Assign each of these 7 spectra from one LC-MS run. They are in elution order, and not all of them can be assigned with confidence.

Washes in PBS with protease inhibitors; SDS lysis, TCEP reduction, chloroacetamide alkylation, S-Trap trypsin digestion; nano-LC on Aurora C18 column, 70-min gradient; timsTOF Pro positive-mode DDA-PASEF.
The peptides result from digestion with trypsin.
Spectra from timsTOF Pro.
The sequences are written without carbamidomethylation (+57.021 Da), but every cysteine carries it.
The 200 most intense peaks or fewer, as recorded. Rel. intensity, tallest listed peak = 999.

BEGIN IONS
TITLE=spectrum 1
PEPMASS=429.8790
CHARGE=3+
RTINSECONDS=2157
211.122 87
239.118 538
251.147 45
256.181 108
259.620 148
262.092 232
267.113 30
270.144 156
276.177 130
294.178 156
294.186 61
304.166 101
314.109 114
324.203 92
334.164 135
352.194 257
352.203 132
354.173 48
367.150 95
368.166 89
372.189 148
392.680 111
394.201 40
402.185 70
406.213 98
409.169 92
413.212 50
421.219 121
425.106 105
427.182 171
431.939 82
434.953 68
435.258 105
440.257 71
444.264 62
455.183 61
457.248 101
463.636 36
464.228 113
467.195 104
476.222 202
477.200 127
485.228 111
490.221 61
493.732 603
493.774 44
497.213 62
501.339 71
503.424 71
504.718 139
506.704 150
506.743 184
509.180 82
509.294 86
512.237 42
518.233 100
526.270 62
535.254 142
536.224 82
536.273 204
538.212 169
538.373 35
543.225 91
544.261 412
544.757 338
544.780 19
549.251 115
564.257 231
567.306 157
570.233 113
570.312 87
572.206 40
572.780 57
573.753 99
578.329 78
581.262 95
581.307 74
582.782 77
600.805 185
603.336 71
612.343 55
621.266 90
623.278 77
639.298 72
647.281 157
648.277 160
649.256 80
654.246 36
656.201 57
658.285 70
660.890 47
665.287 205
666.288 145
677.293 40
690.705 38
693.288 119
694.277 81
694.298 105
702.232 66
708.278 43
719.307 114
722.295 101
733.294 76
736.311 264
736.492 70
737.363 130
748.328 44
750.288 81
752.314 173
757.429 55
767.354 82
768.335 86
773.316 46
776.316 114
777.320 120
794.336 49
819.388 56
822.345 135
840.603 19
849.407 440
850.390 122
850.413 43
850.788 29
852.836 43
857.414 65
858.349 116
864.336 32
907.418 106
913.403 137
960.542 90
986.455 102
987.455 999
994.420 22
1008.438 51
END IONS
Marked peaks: 294.178 [y2], 639.298 [y5], 736.311 [y6], 849.407 [y7], 986.455 [y8], 493.732 [y8^2], 544.261 [y9^2], 600.805 [y10^2], 485.228 [y8-NH3^2], 535.254 [y9-H2O^2], 421.219 [b4-H2O], 850.413 [y7 M+1]
Peptide matches:
  SLTHLD[Dehydrated]DTEFK - 80%
  SLTHLDD[Dehydrated]TEFK - 5%
Localization is not certain.
Precursor neutral mass: 1286.615 Da

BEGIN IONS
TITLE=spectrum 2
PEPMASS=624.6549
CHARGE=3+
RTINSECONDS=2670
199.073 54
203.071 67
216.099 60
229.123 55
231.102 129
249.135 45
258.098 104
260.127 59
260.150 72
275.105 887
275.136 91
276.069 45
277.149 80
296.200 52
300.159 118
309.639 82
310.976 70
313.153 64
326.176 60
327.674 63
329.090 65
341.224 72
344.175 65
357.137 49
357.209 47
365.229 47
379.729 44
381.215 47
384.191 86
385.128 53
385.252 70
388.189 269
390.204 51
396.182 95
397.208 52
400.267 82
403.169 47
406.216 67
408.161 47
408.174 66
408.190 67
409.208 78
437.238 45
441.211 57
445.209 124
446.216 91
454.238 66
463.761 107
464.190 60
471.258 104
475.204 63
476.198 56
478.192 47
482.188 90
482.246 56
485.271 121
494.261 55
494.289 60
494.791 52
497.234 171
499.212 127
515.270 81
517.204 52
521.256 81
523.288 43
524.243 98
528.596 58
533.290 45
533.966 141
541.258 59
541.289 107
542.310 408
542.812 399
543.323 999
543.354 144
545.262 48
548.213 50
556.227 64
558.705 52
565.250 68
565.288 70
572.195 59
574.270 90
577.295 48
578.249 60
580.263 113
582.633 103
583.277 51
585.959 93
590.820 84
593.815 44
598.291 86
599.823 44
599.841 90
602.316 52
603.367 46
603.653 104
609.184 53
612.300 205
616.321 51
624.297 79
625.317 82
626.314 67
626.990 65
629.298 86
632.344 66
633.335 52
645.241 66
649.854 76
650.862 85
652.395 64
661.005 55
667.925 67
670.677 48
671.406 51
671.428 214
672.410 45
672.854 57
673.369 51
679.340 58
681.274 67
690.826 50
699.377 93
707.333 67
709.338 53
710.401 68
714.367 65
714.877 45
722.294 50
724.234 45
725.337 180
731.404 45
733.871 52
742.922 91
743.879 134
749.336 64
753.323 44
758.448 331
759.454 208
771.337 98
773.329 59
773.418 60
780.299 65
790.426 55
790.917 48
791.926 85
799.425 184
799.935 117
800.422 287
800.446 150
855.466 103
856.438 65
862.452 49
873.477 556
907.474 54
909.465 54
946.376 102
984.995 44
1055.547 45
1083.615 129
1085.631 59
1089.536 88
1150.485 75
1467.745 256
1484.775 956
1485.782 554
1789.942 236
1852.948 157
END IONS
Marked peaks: 543.323 [y5], 758.448 [y7], 379.729 [y7^2], 873.477 [y8], 437.238 [y8^2], 1083.615 [y10], 542.310 [y10^2], 649.854 [y12^2], 714.367 [y13^2], 1484.775 [y14], 799.425 [y15^2], 533.290 [y15^3], 275.105 [b2], 388.189 [b3], 445.209 [b4], 855.466 [y8-H2O], 485.271 [y9-NH3^2], 590.820 [y11-NH3^2], 1467.745 [y14-NH3], 790.426 [y15-H2O^2], 790.917 [y15-NH3^2], 381.215 [b4-CH4SO], 771.337 [b7-H2O], 216.099 [internal TN], 542.812 [y10^2 M+1], 759.454 [y7 M+1], 1485.782 [y14 M+1]
Peptide matches:
  [Formyl]-VM[Oxidation]LGETNPIDSKPGTIR - 90%
Modified residues: formylation on the N-terminus and oxidation on M2
Calculated monoisotopic mass: 1870.9459 Da
Precursor neutral mass: 1870.943 Da

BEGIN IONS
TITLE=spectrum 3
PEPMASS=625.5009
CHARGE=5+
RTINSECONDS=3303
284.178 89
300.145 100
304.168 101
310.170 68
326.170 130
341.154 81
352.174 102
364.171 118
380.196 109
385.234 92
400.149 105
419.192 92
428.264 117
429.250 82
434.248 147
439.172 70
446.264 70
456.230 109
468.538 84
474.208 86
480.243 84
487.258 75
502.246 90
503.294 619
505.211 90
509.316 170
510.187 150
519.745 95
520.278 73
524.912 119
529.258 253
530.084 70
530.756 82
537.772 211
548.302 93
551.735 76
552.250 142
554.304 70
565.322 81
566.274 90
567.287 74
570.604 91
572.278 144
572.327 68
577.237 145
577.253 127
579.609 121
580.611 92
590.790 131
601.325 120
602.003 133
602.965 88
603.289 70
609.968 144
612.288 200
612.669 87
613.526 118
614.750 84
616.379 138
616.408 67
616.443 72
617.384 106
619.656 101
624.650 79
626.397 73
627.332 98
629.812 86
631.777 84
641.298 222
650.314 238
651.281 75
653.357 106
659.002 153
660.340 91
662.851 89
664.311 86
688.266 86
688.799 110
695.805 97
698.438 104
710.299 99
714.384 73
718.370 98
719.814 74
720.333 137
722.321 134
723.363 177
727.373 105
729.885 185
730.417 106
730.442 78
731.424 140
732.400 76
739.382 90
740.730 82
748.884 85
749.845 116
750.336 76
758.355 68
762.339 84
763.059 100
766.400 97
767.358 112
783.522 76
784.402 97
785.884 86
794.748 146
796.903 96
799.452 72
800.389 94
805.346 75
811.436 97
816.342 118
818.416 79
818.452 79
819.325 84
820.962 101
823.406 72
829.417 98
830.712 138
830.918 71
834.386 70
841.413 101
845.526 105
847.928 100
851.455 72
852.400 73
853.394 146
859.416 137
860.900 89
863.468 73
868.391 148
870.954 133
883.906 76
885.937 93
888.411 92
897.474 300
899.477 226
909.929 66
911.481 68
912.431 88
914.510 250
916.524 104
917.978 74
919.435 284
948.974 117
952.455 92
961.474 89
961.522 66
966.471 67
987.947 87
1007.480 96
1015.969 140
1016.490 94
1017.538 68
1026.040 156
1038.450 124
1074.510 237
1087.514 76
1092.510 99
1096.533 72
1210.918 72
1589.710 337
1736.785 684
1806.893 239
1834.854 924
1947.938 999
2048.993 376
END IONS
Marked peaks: 503.294 [y5], 616.379 [y6], 730.417 [y7], 914.510 [y9], 537.772 [y10^2], 852.400 [b7], 519.745 [b8^2], 577.253 [b9^2], 710.299 [b11^2], 1589.710 [b13], 1736.785 [b14], 650.314 [b16^3], 428.264 [y4-H2O], 429.250 [y4-NH3], 897.474 [y9-NH3], 529.258 [y10-NH3^2], 352.174 [b6-H2O^2], 834.386 [b7-H2O], 1016.490 [b17-H2O^2], 304.168 [internal GFV], 380.196 [internal EHL], 617.384 [y6 M+1]
Peptide matches:
  KHNHGFMWN[Deamidated]EHLGFVLTCPSNLGTGLR - 45%
  KHN[Deamidated]HGFMWNEHLGFVLTCPSNLGTGLR - 35%
Localization is not certain.
Precursor neutral mass: 3122.468 Da

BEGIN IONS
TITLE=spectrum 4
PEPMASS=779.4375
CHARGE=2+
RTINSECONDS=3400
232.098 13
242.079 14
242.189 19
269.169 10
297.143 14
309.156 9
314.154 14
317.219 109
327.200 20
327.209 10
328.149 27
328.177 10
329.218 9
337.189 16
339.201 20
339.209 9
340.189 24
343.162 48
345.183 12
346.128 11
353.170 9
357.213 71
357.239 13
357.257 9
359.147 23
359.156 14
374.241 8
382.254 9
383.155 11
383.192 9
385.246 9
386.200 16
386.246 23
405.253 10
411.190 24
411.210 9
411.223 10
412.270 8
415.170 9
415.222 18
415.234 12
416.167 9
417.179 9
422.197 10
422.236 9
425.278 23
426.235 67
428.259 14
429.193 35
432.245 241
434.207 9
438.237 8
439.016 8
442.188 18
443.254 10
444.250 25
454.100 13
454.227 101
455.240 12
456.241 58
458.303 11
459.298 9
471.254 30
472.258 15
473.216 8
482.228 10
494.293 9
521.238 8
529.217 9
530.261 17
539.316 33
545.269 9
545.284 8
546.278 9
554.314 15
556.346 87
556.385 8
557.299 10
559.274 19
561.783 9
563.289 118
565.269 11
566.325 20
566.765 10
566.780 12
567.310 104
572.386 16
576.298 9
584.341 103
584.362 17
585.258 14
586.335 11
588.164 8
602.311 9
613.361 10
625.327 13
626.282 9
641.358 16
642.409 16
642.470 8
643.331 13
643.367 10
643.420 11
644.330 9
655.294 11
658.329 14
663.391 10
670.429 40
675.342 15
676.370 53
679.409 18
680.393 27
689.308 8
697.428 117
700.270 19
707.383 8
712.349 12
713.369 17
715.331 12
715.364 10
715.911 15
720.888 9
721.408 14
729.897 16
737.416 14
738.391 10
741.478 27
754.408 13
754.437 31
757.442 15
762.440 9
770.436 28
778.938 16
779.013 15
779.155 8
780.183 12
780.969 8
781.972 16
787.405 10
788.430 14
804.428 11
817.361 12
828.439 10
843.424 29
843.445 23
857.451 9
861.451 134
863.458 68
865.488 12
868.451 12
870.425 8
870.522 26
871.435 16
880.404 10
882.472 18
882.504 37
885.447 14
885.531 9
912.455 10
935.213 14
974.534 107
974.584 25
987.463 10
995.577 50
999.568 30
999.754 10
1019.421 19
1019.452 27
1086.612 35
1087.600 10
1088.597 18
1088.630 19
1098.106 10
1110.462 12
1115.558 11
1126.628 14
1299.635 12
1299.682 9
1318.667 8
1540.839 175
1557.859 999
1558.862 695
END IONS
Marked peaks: 317.219 [y3], 432.245 [y4], 563.289 [y5], 676.370 [y6], 804.428 [y7], 861.451 [y8], 974.534 [y9], 242.189 [b2], 357.213 [b3], 471.254 [b4], 584.341 [b5], 697.428 [b6], 754.437 [b7], 882.504 [b8], 1126.628 [b10], 415.222 [y4-NH3], 787.405 [y7-NH3], 339.201 [b3-H2O], 340.189 [b3-NH3], 454.227 [b4-NH3], 566.325 [b5-H2O], 567.310 [b5-NH3], 679.409 [b6-H2O], 680.393 [b6-NH3], 737.416 [b7-NH3], 865.488 [b8-NH3], 329.218 [a3], 556.346 [a5], 770.436 [precursor-H2O^2], 1557.859 [precursor], 343.162 [internal IDN], 417.179 [internal LMN[Deamidated]G], 472.258 [b4 M+1], 1558.862 [precursor M+1]
Peptide matches:
  KIDNIIGQLMN[Deamidated]GLK - 98%
Modified residues: deamidation on N11
Calculated monoisotopic mass: 1556.8596 Da
Precursor neutral mass: 1556.860 Da

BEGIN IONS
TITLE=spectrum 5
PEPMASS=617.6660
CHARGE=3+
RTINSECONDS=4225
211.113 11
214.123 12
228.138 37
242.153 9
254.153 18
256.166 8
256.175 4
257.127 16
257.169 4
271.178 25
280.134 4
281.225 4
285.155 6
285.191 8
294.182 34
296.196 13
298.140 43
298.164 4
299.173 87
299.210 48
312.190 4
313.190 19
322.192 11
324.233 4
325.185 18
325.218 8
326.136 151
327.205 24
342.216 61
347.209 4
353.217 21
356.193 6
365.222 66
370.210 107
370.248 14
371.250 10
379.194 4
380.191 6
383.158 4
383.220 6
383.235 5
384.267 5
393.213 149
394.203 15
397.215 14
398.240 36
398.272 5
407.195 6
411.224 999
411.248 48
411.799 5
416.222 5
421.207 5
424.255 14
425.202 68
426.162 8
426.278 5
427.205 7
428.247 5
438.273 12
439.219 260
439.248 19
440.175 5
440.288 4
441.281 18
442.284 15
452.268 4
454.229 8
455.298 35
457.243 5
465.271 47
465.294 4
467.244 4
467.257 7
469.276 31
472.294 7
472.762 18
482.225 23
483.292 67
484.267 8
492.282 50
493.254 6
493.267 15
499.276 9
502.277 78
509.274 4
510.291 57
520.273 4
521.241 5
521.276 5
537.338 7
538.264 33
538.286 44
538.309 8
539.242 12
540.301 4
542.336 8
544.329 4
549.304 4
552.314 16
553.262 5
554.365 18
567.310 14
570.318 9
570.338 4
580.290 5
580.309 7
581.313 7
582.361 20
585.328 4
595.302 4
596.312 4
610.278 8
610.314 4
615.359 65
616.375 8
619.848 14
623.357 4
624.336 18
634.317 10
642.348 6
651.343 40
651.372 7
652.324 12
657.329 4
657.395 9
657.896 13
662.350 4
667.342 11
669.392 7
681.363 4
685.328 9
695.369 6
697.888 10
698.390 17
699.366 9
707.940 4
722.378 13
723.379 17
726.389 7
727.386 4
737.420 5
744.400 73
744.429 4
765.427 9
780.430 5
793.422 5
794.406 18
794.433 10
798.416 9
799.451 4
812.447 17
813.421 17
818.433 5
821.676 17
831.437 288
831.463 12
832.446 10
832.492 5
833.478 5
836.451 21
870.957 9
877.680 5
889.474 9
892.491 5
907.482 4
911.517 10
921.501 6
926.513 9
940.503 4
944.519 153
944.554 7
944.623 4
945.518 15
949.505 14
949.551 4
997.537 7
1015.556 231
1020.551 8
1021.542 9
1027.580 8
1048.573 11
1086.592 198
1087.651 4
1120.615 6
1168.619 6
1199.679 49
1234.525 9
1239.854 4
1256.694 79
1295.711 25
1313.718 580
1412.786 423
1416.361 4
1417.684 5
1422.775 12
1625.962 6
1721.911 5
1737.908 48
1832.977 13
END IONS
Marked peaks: 294.182 [y2], 365.222 [y3], 502.277 [y4], 615.359 [y5], 744.400 [y6], 831.437 [y7], 416.222 [y7^2], 944.519 [y8], 472.762 [y8^2], 1015.556 [y9], 1086.592 [y10], 1199.679 [y11], 1256.694 [y12], 1313.718 [y13], 1412.786 [y14], 1737.908 [y17], 326.136 [b3], 439.219 [b4], 538.286 [b5], 595.302 [b6], 652.324 [b7], 836.451 [b9], 907.482 [b10], 347.209 [y3-H2O], 484.267 [y4-H2O], 726.389 [y6-H2O], 813.421 [y7-H2O], 926.513 [y8-H2O], 997.537 [y9-H2O], 499.276 [y9-H2O^2], 619.848 [y12-H2O^2], 1295.711 [y13-H2O], 697.888 [y14-H2O^2], 698.390 [y14-NH3^2], 812.447 [y16-NH3^2], 421.207 [b4-H2O], 520.273 [b5-H2O], 634.317 [b7-H2O], 818.433 [b9-H2O], 889.474 [b10-H2O], 298.140 [a3], 411.224 [a4], 510.291 [a5], 567.310 [a6], 624.336 [a7], 256.166 [internal LAA], 299.173 [internal GGLA], 327.205 [internal LVGG], 380.191 [internal ELH], 425.202 [internal D[Dehydrated]DLV], 727.386 [y6-H2O M+1], 832.446 [y7 M+1], 945.518 [y8 M+1]
Peptide matches:
  ID[Dehydrated]DLVGGLAALSELHAFK - 45%
  IDD[Dehydrated]LVGGLAALSELHAFK - 45%
Localization is not certain.
Precursor neutral mass: 1849.976 Da

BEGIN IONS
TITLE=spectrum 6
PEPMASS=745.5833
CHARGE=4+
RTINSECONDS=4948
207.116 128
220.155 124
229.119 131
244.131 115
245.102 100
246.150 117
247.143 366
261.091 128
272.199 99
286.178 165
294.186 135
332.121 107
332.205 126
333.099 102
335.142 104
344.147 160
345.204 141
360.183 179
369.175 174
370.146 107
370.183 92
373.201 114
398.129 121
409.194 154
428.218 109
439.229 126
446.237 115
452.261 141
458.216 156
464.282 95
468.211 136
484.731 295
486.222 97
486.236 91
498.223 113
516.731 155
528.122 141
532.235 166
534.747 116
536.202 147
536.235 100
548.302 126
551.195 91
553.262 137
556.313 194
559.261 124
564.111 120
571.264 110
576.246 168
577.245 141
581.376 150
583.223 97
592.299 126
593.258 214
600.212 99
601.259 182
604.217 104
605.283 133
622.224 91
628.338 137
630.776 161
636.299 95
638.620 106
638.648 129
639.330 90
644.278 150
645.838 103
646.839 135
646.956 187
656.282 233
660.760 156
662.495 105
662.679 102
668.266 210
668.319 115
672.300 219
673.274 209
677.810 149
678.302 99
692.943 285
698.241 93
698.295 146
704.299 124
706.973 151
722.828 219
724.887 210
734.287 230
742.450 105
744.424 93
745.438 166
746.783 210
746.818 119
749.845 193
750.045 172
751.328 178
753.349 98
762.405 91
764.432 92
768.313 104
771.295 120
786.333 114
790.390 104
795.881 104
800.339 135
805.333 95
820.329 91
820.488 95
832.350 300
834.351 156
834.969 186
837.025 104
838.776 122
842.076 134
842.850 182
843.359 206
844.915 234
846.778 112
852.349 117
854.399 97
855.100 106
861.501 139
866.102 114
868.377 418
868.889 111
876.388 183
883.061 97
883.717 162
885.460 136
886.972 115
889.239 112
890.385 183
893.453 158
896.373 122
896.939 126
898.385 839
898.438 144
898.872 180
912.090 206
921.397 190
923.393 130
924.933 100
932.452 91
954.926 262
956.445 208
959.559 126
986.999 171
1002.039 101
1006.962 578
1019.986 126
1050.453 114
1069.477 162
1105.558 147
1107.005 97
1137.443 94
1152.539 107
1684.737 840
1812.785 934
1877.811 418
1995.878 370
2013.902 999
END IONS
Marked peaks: none made
Peptide matches: no confident match
Precursor neutral mass: 2978.304 Da

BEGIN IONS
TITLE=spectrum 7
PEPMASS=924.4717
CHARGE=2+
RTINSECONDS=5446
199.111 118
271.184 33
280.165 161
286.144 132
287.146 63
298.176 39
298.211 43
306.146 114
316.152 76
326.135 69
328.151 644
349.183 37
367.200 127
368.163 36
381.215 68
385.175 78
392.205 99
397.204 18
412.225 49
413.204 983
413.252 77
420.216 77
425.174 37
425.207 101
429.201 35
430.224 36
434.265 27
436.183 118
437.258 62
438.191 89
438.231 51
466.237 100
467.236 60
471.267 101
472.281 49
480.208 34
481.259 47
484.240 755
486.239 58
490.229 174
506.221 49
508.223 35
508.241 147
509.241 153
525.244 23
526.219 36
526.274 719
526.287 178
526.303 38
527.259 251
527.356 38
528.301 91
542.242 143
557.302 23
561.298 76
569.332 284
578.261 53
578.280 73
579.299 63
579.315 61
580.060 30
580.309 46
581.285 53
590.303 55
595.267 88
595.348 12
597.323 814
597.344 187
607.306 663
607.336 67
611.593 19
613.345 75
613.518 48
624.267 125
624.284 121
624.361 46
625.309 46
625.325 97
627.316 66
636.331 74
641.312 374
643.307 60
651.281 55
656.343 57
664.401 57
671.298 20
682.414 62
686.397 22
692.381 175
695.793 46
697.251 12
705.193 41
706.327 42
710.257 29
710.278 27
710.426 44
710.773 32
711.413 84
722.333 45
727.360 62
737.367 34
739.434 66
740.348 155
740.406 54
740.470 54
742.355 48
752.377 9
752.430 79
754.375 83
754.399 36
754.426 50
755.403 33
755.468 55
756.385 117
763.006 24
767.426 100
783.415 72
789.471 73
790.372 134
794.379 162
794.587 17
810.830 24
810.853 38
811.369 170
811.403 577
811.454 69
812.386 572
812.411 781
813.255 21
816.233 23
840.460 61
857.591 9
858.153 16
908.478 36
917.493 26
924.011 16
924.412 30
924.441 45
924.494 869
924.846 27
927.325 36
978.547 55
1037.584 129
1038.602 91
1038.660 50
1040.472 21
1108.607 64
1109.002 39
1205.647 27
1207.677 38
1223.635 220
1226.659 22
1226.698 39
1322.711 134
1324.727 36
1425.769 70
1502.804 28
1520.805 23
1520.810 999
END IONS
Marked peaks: 526.274 [y4], 641.312 [y5], 754.375 [y6], 811.403 [y7], 1037.584 [y9], 1108.607 [y10], 1223.635 [y11], 1322.711 [y12], 1520.810 [y14], 199.111 [b2], 328.151 [b3], 425.207 [b4], 625.325 [b6], 740.348 [b7], 811.369 [b8], 1207.677 [b12], 509.241 [y4-NH3], 624.284 [y5-NH3], 737.367 [y6-NH3], 794.379 [y7-NH3], 1205.647 [y11-H2O], 1502.804 [y14-H2O], 508.241 [b5-H2O], 607.306 [b6-H2O], 722.333 [b7-H2O], 597.323 [a6], 280.165 [internal PTV-H2O], 298.176 [internal PTV], 298.211 [internal ALI], 316.152 [internal TVD], 413.204 [internal PTVD], 484.240 [internal PTVDA]
Peptide matches:
  [Formyl]-GLEPTVDALIGIDGFFR - 90%
Modified residues: formylation on the N-terminus
Calculated monoisotopic mass: 1846.9465 Da
Precursor neutral mass: 1846.929 Da